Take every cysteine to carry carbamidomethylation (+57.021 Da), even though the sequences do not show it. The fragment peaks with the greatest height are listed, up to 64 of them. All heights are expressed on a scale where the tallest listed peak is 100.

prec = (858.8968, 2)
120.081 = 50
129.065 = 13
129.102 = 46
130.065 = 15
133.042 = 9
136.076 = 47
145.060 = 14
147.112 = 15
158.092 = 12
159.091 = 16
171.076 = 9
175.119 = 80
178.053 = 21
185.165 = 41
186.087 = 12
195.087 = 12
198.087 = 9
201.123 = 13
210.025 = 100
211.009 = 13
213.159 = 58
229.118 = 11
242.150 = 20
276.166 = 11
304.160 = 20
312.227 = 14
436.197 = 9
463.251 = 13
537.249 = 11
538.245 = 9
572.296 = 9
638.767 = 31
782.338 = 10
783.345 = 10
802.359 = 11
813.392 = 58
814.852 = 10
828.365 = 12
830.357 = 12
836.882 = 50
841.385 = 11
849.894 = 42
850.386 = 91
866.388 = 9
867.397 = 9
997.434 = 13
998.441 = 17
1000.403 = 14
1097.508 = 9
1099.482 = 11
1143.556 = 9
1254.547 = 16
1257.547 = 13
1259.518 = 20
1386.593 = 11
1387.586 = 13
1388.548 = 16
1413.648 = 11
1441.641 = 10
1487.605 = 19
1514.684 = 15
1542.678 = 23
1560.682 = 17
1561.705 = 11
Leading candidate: LVVECVMNNVTCTR with a sodium ion in place of a proton (+21.982 Da) (unlocalised)
How sure: strong
Neutral mass: 1715.779 Da
Identified fragments: 850.386 prec-NH3^2, 175.119 y1, 213.159 b2, 849.894 prec-H2O^2, 185.165 a2, 1542.678 b13, 1487.605 y12-NH3, 1388.548 y11-NH3, 1254.547 y10, 1514.684 a13, 312.227 b3, 463.251 b4, 158.092 y1-NH3, 802.359 y13^2, 537.249 y4, 276.166 y2, 1441.641 b12, 133.042 immonium C(cam), 436.197 y3

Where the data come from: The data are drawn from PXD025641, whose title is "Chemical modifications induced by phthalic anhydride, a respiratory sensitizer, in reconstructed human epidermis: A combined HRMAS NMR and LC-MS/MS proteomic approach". The origin of the sample is Homo sapiens. Sample conditions: material: reconstructed human epidermis. Protease used: trypsin. Instrument used: Q Exactive HF.